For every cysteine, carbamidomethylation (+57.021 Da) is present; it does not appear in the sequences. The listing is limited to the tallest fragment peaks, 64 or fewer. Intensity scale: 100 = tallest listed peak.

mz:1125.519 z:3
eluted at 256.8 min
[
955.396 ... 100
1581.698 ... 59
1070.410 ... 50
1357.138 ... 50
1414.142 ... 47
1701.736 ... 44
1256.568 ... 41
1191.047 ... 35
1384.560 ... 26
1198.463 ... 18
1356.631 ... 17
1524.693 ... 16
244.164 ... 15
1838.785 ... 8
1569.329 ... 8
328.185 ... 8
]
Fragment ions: 955.396 y8; 1070.410 y9 +N[Deamidated]; 1198.463 y10 +Q; 1384.560 y11 +W; 1701.736 y14 +GFL; 1838.785 y15 +H; 1191.047 y20^2; 1256.568 y21^2 +M; 1356.631 y23^2 +SL; 1414.142 y24^2 +D; 1581.698 y27^2 +DGY; 328.185 b3 +VLD; 1357.138 y23^2 iso1
Best candidate: VLDGYDSLMTTNLLHGFLWQN[Deamidated]GEAMNYDR
Match probability: 0.90
Mods: deamidation on N21
Formula: C149H220N38O48S2
Calculated monoisotopic mass: 3373.5384 Da
Matched intensity: 93%
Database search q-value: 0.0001
Species: Pseudomonas putida
Order taken from the database: V1-L2, G4-Y5, S7-L8, T10-L14, G16-L18, G22-R29

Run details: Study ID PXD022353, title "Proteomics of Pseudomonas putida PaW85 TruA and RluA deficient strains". The sample comes from Pseudomonas putida KT2440. The sample: strain: PaW85 (KT2440 isogenic); material: whole cells; genotype: rluA deletion; medium: M9 glucose + casamino acids; time: mid-log phase. Digestion of the proteins employed trypsin. Instrument | LTQ Orbitrap XL.